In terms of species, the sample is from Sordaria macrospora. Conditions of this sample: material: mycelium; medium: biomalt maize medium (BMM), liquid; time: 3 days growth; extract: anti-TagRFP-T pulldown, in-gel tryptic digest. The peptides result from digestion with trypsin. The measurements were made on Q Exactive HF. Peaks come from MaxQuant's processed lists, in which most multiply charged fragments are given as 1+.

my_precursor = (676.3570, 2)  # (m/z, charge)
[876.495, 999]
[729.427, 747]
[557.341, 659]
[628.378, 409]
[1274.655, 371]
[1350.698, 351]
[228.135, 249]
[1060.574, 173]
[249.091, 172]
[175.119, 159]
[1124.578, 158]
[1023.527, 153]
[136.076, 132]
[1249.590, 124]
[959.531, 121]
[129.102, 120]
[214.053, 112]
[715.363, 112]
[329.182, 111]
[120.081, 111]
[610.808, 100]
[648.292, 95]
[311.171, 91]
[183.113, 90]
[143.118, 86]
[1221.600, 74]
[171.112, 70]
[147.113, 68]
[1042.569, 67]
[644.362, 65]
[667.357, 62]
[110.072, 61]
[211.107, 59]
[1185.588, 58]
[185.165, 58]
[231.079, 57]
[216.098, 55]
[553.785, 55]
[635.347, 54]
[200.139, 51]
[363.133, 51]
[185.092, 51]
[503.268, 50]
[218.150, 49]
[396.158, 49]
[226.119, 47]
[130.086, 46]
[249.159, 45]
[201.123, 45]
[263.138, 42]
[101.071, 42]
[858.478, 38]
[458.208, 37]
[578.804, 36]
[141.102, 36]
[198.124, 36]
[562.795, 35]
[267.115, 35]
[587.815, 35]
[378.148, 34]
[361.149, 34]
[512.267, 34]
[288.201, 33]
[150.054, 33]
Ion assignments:
- 175.119: y1 +R
- 288.201: y2 +L
- 557.341: y5 +PTA
- 628.378: y6 +A
- 729.427: y7 +T
- 876.495: y8 +F
- 1023.527: y9 +M[Oxidation]
- 512.267: y9 2+
- 1124.578: y10 +T
- 562.795: y10 2+
- 228.135: b2 +IN
- 329.182: b3 +T
- 858.478: y8-H2O
- 959.531: y9-CH4SO
- 503.268: y9-H2O 2+
- 1060.574: y10-CH4SO
- 553.785: y10-H2O 2+
- 1221.600: y11-NH3
- 610.808: y11-H2O 2+
- 211.107: b2-NH3
- 311.171: b3-H2O
- 458.208: b4-H2O
- 200.139: a2
- 667.357: precursor-H2O 2+
- 216.098: internal NT
- 231.079: internal TM[Oxidation]-H2O
- 249.091: internal TM[Oxidation]
- 363.133: internal NTM[Oxidation]
- 378.148: internal TM[Oxidation]F-H2O
- 396.158: internal TM[Oxidation]F
- 120.081: imm. F
Peptide matches:
  INTM[Oxidation]FTAPTALR | very high, 99%
Formula: C59H98N16O18S; Theoretical neutral mass: 1350.6966 Da; Error: +2.1 ppm; Matched intensity: 66%; Bond coverage: 8 of 11; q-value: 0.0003; Protein: Uncharacterized protein (SMACR_06580, A0A8S8ZPQ5); Protein positions: 345-356; Organism: Sordaria macrospora; Observed mass: 1350.699 Da